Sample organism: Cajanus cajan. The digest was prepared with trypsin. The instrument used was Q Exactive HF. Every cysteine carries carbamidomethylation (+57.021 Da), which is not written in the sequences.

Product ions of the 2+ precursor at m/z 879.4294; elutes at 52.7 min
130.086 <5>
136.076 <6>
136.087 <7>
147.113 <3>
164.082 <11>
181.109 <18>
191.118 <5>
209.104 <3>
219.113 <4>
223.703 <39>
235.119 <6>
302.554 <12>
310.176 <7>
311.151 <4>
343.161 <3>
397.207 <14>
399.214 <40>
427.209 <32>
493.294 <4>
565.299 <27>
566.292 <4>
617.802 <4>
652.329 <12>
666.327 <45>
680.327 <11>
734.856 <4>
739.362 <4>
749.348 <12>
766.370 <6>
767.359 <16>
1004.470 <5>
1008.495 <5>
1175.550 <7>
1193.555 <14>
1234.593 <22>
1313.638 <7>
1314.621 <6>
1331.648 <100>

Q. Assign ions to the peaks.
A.
y1 147.113
y2 310.176
y3 397.207
y5 565.299
y6 652.329
y7 766.370
y9 1008.495
y11 1234.593
y11(2+) 617.802
y12 1331.648
y12(2+) 666.327
y13(2+) 734.856
b2 219.113
b4 427.209
b11 1193.555
y1-NH3 130.086
y7-NH3 749.348
y12-H2O 1313.638
y12-NH3 1314.621
b11-H2O 1175.550
a2 191.118
a4 399.214
internal AH-CO 181.109
internal AH 209.104
internal HP 235.119
internal SPAS 343.161
internal PPEELN 680.327
imm. Y 136.076

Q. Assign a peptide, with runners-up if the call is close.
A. AFAHPPEELNSPASYK
Match confidence: almost certain
Other possibilities: -

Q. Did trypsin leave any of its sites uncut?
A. Missed cleavages: none.

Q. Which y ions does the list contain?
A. y1, y2, y3, y5, y6, y7, y9, y11, y12 and y13.